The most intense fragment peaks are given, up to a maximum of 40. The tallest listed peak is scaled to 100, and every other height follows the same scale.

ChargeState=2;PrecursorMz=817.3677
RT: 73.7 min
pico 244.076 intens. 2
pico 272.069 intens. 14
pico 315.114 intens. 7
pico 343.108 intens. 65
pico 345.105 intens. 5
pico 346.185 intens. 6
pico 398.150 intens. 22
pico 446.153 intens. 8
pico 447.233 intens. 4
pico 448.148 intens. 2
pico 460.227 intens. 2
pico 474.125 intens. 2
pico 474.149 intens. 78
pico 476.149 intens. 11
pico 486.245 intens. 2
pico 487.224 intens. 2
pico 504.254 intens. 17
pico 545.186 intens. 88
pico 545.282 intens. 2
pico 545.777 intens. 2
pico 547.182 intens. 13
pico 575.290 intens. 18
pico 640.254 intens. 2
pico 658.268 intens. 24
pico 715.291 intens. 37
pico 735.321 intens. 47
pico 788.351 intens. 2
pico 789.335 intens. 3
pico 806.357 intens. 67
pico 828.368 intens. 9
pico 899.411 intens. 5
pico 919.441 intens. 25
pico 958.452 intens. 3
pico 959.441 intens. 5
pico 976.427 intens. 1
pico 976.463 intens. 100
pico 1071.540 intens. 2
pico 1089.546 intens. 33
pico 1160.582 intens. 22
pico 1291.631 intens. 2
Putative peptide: C[Pyro-carbamidomethyl]GAAMALGLAC[Carbamidomethyl]AGTGNR
How sure: moderate, 70%
Alternatives: none found
Observed mass: 1632.721 Da
Matched peaks:
- y10, 976.46
- b6, 545.19
- b5, 474.15
- y8, 806.36
- b4, 343.11
- y7, 735.32
- b8, 715.29
- y11, 1089.55
- y9, 919.44
- b7, 658.27
- y12, 1160.58
- y6, 575.29
- y5, 504.25
- b3, 272.07
- b9, 828.37
- a5, 446.15
- a4, 315.11
- y3, 346.19
- y10-NH3, 959.44
- b10, 899.41
- y4, 447.23
- y10-H2O, 958.45
- y8-NH3, 789.34
- y13, 1291.63
- y11 2+, 545.28
- y5-NH3, 487.22
- a3, 244.08
- y5-H2O, 486.25
- b7-H2O, 640.25
- y11-H2O, 1071.54
- y8-H2O, 788.35
- y9 2+, 460.23

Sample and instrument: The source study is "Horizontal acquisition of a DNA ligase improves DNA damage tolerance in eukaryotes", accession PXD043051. Material from Adineta vaga was analysed. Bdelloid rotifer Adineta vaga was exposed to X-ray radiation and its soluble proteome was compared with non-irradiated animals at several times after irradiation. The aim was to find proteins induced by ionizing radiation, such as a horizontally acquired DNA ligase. Conditions of this sample: material: whole animal soluble protein extract. Digestion of the proteins employed trypsin. Instrument for these spectra: timsTOF Pro.